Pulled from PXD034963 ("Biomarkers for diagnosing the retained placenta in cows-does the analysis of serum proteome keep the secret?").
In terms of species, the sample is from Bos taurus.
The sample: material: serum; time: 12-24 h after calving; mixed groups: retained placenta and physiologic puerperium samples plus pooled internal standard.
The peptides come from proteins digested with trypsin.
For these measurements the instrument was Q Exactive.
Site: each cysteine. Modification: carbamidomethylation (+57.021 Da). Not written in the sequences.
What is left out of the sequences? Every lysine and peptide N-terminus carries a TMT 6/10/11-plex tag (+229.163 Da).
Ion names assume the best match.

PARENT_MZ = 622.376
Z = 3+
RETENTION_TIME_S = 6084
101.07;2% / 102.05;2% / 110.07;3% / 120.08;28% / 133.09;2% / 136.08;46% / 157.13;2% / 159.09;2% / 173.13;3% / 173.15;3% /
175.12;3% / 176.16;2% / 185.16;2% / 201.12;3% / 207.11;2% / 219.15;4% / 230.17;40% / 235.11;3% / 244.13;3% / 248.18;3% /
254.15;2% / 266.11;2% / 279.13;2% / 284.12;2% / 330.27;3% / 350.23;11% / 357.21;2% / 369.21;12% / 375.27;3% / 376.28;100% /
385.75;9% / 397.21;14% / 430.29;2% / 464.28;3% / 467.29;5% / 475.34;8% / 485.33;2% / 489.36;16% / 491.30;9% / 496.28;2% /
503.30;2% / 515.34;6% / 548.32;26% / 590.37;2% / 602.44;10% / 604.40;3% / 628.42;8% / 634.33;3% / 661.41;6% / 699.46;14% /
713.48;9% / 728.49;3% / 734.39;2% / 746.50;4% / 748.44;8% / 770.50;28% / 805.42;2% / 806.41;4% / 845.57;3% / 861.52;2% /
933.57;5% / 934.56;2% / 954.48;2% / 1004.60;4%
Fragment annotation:
376.28 y1+ +K
491.30 y2+ +D
548.32 y3+ +G
661.41 y4+ +L
748.44 y5+ +S
861.52 y6+ +L
515.34 b3+ +TLA
628.42 b4+ +I
699.46 b5+ +A
770.50 b6+ +A
1004.60 b8+ +YA
173.13 LS-CO internal
201.12 LS internal
207.11 AY-CO internal
235.11 AY internal
136.08 immonium Y
230.17 whole tag
Match: TLAIAAYALSLGDK
Confidence: confident
PTMs: only the fixed ones
Calculated mass: 1864.1075 Da
Precursor neutral mass: 1864.106 Da
Cleavage: one end was not made by the enzyme
Order taken from the database: T1-A3, Y7-A8